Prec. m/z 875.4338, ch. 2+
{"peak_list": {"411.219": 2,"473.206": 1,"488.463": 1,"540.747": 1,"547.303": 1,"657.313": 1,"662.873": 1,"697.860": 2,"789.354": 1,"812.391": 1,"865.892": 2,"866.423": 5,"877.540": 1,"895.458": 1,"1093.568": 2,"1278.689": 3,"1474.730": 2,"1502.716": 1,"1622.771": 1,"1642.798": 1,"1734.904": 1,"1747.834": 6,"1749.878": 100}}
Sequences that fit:
1. AGVEN[Deamidated]GKPTHFTVYTK - 0.75
2. another sequence or form - 0.25
Observed mass: 1748.853 Da
Peak identities: 411.219 [y3], 657.313 [b7], 866.423 [parent-H2O 2+], 895.458 [y7], 1093.568 [y9], 1278.689 [y11], 1502.716 [b14]

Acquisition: The sample was sourced from Homo sapiens. Biopsies lysed in HEN buffer with NBF-Cl; persulfidated proteins enriched (dimedone-based switch) or total proteome after methanol/chloroform precipitation; trypsin digestion, HLB desalting; nanoLC C18 gradient, timsTOF Pro 2 PASEF DDA; PEAKS Online. The protease used was trypsin. The instrument was timsTOF Pro 2.